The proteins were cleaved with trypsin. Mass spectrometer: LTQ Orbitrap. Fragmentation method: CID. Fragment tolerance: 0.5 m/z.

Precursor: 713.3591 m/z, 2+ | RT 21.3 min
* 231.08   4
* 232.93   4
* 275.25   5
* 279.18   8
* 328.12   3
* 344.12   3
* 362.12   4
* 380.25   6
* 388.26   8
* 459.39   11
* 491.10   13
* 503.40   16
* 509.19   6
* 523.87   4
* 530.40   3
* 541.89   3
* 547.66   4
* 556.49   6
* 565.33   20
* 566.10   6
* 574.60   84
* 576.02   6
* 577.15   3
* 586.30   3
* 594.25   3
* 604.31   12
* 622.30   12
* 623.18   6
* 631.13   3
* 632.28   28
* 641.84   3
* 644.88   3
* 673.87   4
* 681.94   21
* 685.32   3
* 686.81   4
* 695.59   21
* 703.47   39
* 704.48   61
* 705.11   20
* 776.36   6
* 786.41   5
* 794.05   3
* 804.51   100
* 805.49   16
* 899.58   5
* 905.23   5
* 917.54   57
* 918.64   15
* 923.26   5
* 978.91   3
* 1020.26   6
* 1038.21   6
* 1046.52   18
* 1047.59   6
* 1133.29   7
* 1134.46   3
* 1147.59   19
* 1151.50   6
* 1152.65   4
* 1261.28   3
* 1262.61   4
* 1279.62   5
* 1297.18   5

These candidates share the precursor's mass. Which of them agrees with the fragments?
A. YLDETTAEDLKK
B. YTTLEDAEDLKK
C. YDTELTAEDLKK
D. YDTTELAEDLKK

Option C, YDTELTAEDLKK. b and y ions matched to peaks: 14 for A, 12 for B, 22 for C and 17 for D.

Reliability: 99%
Marked peaks: 275.25 y2, 388.26 y3, 503.40 y4, 632.28 y5, 703.47 y6, 804.51 y7, 917.54 y8, 459.39 y8++, 1046.52 y9, 523.87 y9++, 1147.59 y10, 574.60 y10++, 279.18 b2, 380.25 b3, 509.19 b4, 622.30 b5, 923.26 b8, 1151.50 b10, 1279.62 b11, 685.32 y6-H2O, 786.41 y7-H2O, 899.58 y8-H2O, 565.33 y10-H2O++, 362.12 b3-H2O, 491.10 b4-H2O, 604.31 b5-H2O, 776.36 b7-H2O, 594.25 a5, 704.48 precursor-H2O++, 623.18 b5 isotope, 805.49 y7 isotope, 918.64 y8 isotope, 1047.59 y9 isotope, 1152.65 b10 isotope